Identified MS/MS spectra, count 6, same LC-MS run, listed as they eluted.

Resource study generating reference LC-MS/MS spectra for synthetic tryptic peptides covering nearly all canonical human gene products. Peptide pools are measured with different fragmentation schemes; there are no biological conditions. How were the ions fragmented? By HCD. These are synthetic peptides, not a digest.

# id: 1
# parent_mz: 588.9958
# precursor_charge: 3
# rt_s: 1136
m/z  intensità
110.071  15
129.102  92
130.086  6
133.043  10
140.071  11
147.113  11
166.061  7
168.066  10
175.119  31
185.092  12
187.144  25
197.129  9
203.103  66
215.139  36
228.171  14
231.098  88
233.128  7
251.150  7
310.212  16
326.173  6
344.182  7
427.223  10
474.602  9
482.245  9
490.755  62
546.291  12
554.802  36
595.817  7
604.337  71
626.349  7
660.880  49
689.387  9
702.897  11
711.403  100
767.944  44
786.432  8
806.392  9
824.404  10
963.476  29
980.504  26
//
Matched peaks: 110.071 immonium H, 175.119 y1, 187.144 internal IT-CO, 197.129 internal IT-H2O, 203.103 a2, 215.139 internal IT, 228.171 internal VK, 231.098 b2, 326.173 b3-H2O, 344.182 b3, 427.223 b4-H2O, 474.602 y12^3, 482.245 y8-NH3^2, 490.755 y8^2, 546.291 y9-NH3^2, 554.802 y9^2, 604.337 y10^2, 626.349 y5, 660.880 y11^2, 711.403 y12^2, 767.944 y13^2, 963.476 y8-NH3, 980.504 y8
Peptide call: TEITIVKPQESAHRR, probability 0.99
PTMs: none
Calculated mass: 1763.9642 Da
Share of listed intensity explained: 76%
Cleavages seen: 8 of 14

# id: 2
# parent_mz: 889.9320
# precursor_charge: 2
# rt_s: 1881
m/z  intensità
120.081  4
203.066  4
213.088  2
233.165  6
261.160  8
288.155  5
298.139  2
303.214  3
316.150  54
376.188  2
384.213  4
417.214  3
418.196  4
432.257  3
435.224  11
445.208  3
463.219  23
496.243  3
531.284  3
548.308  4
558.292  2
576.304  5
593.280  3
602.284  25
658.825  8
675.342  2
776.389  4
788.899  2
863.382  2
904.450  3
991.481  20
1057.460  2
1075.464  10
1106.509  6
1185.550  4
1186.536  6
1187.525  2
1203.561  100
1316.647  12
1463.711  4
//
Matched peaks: 120.081 immonium F, 203.066 b2, 213.088 internal PD, 233.165 internal LF-CO, 261.160 internal LF, 288.155 a3, 298.139 b3-H2O, 303.214 y2, 316.150 b3, 376.188 internal DLF, 432.257 y3, 435.224 a4, 445.208 b4-H2O, 463.219 b4, 496.243 y8^2, 548.308 a5, 558.292 b5-H2O, 576.304 b5, 593.280 y10-H2O^2, 602.284 y10^2, 658.825 y11^2, 675.342 y5, 776.389 y6, 788.899 y13^2, 904.450 y7, 991.481 y8, 1106.509 y9, 1185.550 y10-H2O, 1186.536 y10-NH3, 1203.561 y10, 1316.647 y11, 1463.711 y12
Peptide call: SDLFLPDSQTNEERK, probability 0.99
PTMs: none
Calculated mass: 1777.8483 Da
Share of listed intensity explained: 92%
Cleavages seen: 11 of 14

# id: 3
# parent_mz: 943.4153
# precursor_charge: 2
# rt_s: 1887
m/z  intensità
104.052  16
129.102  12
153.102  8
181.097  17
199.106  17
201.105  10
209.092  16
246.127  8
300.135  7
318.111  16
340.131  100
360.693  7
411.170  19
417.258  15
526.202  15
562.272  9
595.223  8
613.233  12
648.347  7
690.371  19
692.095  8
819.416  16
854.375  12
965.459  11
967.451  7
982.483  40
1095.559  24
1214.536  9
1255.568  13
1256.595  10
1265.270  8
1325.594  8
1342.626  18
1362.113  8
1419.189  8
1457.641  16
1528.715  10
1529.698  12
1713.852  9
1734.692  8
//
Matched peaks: 104.052 immonium M, 129.102 y1-H2O, 199.106 a2, 209.092 b2-H2O, 318.111 internal MAD, 340.131 b3-H2O, 411.170 b4-H2O, 417.258 y3, 526.202 b5-H2O, 613.233 b6-H2O, 690.371 y5, 819.416 y6, 965.459 y7-NH3, 982.483 y7, 1095.559 y8, 1255.568 y9, 1325.594 y10-NH3, 1342.626 y10, 1457.641 y11, 1528.715 y12
Peptide call: EPMADSC(cam)IYEC(cam)IRNK, probability 0.99
PTMs: carbamidomethylation on C7 and carbamidomethylation on C11
Calculated mass: 1884.8168 Da
Share of listed intensity explained: 69%
Cleavages seen: 9 of 14

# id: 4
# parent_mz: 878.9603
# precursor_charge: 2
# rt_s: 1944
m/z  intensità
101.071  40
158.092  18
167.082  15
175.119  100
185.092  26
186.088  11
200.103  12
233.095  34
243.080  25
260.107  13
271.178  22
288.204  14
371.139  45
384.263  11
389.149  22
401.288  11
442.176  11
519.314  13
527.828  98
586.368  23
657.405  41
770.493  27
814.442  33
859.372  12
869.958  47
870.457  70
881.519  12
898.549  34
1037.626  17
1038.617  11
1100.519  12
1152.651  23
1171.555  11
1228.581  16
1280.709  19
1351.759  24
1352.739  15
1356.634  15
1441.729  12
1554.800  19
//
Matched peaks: 101.071 immonium Q, 158.092 y1-NH3, 175.119 y1, 186.088 internal GQ, 200.103 internal QA, 233.095 a2, 243.080 b2-H2O, 260.107 internal MQ, 271.178 y2-NH3, 288.204 y2, 371.139 b3-H2O, 384.263 y3-NH3, 389.149 b3, 401.288 y3, 442.176 b4-H2O, 519.314 y9-NH3^2, 527.828 y9^2, 586.368 y5, 657.405 y6, 770.493 y7, 814.442 y14^2, 859.372 b7, 869.958 p-H2O^2, 870.457 p-H2O^2 isotope, 881.519 y8-NH3, 898.549 y8, 1037.626 y9-NH3, 1100.519 b9, 1152.651 y10-NH3, 1171.555 b10, 1228.581 b11, 1280.709 y11-NH3, 1351.759 y12-NH3, 1356.634 b12
Peptide call: EMQAQDRQLAGQLLR, probability 0.99
PTMs: none
Calculated mass: 1755.9050 Da
Share of listed intensity explained: 91%
Cleavages seen: 11 of 14

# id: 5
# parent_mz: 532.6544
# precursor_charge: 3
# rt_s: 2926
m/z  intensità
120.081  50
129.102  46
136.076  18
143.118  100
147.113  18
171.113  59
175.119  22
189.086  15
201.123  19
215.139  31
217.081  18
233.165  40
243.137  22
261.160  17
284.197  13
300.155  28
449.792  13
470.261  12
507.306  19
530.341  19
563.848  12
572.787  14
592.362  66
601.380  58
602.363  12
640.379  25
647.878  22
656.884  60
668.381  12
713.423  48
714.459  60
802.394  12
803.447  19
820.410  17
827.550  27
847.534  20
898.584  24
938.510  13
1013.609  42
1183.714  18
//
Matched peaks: 143.118 a2, 171.113 b2, 175.119 y1, 284.197 b3, 300.155 internal LEG, 449.792 y8^2, 470.261 b5, 507.306 y9^2, 530.341 y4, 563.848 y10^2, 592.362 y11^2, 601.380 y5, 647.878 y12-H2O^2, 656.884 y12^2, 713.423 y13^2, 714.459 y6, 827.550 y7, 898.584 y8, 1013.609 y9, 1183.714 y11
Peptide call: AVLEGLDALLAQKVR, probability 0.99
PTMs: none
Calculated mass: 1594.9406 Da
Share of listed intensity explained: 62%
Cleavages seen: 11 of 14

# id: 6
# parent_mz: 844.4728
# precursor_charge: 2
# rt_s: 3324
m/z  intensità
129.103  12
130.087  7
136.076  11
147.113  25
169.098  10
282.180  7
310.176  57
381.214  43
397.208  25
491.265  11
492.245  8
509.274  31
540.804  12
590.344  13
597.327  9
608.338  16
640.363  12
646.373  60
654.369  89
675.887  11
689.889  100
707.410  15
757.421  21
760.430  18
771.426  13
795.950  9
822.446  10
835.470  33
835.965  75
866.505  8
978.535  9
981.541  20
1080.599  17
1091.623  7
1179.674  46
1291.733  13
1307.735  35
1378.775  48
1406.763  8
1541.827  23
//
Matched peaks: 129.103 y1-H2O, 130.087 y1-NH3, 136.076 immonium Y, 147.113 y1, 169.098 b2, 282.180 b3, 310.176 y2, 381.214 y3, 397.208 b4, 491.265 b9^2, 492.245 y4-NH3, 509.274 y4, 540.804 b10^2, 590.344 b11^2, 597.327 b6, 608.338 y5, 646.373 y11^2, 654.369 b12^2, 689.889 b13^2, 707.410 y6, 760.430 y13^2, 771.426 b14^2, 795.950 y14^2, 822.446 y7, 835.470 p-H2O^2, 835.965 p-NH3^2, 866.505 b8, 978.535 y8, 981.541 b9, 1080.599 b10, 1091.623 y9, 1179.674 b11, 1291.733 y11, 1307.735 b12, 1378.775 b13, 1406.763 y12, 1541.827 b14
Peptide call: PALDSLIRDVVQAYK, probability 0.99
PTMs: none
Calculated mass: 1686.9305 Da
Share of listed intensity explained: 96%
Cleavages seen: 13 of 14